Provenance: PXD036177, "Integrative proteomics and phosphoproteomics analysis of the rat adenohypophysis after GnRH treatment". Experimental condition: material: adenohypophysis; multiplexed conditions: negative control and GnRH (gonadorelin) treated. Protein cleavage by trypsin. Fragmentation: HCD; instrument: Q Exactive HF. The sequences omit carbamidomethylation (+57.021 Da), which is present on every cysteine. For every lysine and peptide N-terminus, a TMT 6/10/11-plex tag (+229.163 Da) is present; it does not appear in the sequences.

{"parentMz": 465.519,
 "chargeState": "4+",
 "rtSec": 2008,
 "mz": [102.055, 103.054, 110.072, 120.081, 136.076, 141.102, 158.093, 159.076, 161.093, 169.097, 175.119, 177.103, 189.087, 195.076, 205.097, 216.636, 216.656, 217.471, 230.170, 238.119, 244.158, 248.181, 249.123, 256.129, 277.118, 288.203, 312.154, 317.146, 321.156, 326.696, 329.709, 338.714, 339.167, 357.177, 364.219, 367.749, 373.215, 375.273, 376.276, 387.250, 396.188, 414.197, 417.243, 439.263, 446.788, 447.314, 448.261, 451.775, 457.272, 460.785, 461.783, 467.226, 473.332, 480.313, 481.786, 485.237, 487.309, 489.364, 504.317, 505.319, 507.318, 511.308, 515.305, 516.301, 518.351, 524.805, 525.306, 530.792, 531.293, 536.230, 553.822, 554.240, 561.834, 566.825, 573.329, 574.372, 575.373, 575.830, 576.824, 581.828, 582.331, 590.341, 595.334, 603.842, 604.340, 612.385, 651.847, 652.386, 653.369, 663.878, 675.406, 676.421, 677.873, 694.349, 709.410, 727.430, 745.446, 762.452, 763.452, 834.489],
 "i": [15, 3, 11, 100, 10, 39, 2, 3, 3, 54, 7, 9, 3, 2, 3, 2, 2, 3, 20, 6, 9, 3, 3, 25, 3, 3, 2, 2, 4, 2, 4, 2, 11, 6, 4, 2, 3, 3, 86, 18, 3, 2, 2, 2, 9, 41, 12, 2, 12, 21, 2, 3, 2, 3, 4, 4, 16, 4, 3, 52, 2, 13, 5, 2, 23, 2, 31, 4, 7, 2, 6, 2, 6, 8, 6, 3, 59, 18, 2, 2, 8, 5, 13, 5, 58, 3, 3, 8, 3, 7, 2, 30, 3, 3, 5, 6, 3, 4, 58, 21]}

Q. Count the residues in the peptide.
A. The peptide has 10 residues.

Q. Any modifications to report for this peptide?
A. None to report.

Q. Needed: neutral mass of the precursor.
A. Taking the proton mass 1.00728 off the m/z and then multiplying by 4 gives 1858.047 Da.

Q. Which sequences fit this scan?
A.
1. KGEFETGFEK 99%

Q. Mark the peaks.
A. 102.06 (immonium E), 120.08 (immonium F), 230.17 (intact tag), 244.16 (y2-H2O^2), 326.70 (y3^2), 376.28 (y1), 387.25 (b3^2), 451.78 (b4-H2O^2), 460.79 (b4^2), 487.31 (y2-H2O), 505.32 (y2), 516.30 (b5-H2O^2), 525.31 (b5^2), 566.83 (b6-H2O^2), 575.83 (b6^2), 595.33 (b7-H2O^2), 604.34 (b7^2), 652.39 (y3), 677.87 (b8^2), 709.41 (y4)

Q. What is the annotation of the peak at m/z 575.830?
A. That's b6^2 at m/z 575.830, in other words the first 6 residues (KGEFET), charge 2+.

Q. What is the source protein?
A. G1 to S phase transition 1 (Gspt1, M0RC00), residues 324 to 333 (not unique: other genes encoding it, 1).